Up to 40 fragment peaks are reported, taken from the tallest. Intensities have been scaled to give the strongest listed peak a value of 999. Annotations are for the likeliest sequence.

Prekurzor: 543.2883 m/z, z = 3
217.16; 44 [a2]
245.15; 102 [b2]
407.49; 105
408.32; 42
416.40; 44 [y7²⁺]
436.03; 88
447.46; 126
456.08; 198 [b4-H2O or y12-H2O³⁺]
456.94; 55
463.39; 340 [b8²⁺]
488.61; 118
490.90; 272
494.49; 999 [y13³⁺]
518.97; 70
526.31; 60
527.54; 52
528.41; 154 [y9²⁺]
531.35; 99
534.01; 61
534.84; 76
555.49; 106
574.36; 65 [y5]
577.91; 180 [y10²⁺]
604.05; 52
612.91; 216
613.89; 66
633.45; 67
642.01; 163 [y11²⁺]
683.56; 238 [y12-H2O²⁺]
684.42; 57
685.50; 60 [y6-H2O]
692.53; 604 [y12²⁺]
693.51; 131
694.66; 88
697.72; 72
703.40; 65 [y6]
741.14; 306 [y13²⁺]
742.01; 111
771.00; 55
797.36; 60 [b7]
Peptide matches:
- FPTQVSHQESLVQK (99%)
Mods: none | Elemental formula: C72H114N20O23 | Precursor mass error: +4.0 ppm | Intensity explained: 62% | Cleavages seen: 8 of 13 | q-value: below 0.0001 | Residues the ladder does not order: S6-H7, S10-K14

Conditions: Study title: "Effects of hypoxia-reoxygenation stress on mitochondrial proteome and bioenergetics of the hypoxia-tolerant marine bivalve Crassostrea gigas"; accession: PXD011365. Derived from Magallana gigas. Experimental condition: material: gill mitochondria; extract: phosphoprotein-enriched mitochondrial proteins. The digesting enzyme was trypsin. Low-resolution MS/MS; allow 0.5 m/z on fragment masses.